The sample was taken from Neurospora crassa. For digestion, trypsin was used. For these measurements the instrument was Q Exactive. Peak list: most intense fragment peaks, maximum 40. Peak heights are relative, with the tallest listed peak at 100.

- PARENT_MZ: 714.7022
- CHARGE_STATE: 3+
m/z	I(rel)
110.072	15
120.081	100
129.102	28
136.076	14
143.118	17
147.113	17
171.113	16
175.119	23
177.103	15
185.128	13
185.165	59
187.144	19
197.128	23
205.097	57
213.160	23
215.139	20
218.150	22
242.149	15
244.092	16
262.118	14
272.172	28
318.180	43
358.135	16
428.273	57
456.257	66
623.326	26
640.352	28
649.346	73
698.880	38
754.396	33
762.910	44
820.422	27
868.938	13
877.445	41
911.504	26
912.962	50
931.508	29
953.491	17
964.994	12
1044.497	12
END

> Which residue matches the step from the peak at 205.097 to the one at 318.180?
The gap comes to 113.083. The residue that fits is leucine or isoleucine (L/I), residue mass 113.084.

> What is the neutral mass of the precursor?
2141.085 Da, from (m/z − 1.00728) × 3.

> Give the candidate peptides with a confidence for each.
1) FGLANDQVSALDSALPDRPR (confidence 0.99)

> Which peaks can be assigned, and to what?
175.119: y1+ | 272.172: y2+ | 428.273: y3+ | 640.352: y5+ | 911.504: y8+ | 456.257: y8++ | 649.346: y12++ | 698.880: y13++ | 762.910: y14++ | 820.422: y15++ | 877.445: y16++ | 912.962: y17++ | 205.097: b2+ | 318.180: b3+ | 623.326: y5-NH3+ | 754.396: y14-NH3++ | 868.938: y16-NH3++ | 177.103: a2+ | 143.118: GL-CO internal | 171.113: GL internal | 185.128: LA internal | 242.149: GLA internal | 244.092: DQ internal | 358.135: NDQ internal | 120.081: immonium F

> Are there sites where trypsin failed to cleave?
It has none.

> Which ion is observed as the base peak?
That's immonium F at m/z 120.081, in other words the immonium ion of phenylalanine.

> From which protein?
SAP domain-containing protein (NCU11259, A7UWA9), residues 207 to 226.

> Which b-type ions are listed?
b2 and b3.